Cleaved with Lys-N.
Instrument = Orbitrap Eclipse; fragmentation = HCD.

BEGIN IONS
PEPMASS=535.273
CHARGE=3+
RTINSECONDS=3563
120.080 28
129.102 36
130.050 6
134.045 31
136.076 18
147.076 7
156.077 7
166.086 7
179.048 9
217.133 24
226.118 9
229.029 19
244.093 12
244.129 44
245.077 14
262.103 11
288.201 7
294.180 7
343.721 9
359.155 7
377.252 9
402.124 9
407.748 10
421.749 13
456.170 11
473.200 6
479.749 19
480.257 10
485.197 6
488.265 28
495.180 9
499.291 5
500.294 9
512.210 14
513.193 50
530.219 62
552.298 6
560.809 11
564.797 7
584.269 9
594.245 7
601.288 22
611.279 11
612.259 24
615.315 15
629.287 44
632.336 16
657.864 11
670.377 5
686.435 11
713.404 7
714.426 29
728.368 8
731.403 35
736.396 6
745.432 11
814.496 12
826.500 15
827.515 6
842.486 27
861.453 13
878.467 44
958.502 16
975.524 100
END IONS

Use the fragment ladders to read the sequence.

For precursor m/z 535.273 and charge 3+: neutral mass 1602.797 Da.

The y ions, taken from the C-terminus, build up from water plus a proton (19.018):
y1 134.045: +115.027 = D
y2 262.103: +128.058 = Q
y(n) 632.336: +370.233 = an open gap
y(n) 731.403: +99.067 = V
y(n) 878.467: +147.064 = F
y(n) 975.524: +97.057 = P
Mass difference, last y ion to MH+: 628.28 = an open gap

b ions, from the N-terminus, starting at a proton (1.007):
b2 244.129: +243.122 = a mass that would fit D + K, or R + S
b3 359.155: +115.026 = D
b4 473.200: +114.045 = N
b5 530.219: +57.019 = G
b6 629.287: +99.068 = V

Reading, N- to C-terminus: [243.122 Da]DNGVPFV[370.233 Da]QD (unresolved stretches are given as masses).

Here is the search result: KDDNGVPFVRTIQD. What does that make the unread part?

KD accounts for the 243.122 gap (calc. 243.122).
RTI accounts for the 370.233 gap (calc. 370.233).
Total: 1602.800 Da calculated, 1602.797 Da from the precursor.

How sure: 0.99
Fragment annotation:
Imm-F: 120.080
y1: 134.045
b2-H2O: 226.118
y2-H2O: 244.093
b2: 244.129
y2-NH3: 245.077
y2: 262.103
b3: 359.155
internal DDNG: 402.124
b4-NH3: 456.170
b4: 473.200
y8-NH3²⁺: 479.749
y8²⁺: 488.265
internal PFVR: 500.294
b5-H2O: 512.210
b5-NH3: 513.193
b5: 530.219
b10²⁺: 564.797
a6: 601.288
b6-H2O: 611.279
b6-NH3: 612.259
b11²⁺: 615.315
b6: 629.287
y5: 632.336
internal PFVRTI: 714.426
y6: 731.403
y7-NH3: 861.453
y7: 878.467
y8-NH3: 958.502
y8: 975.524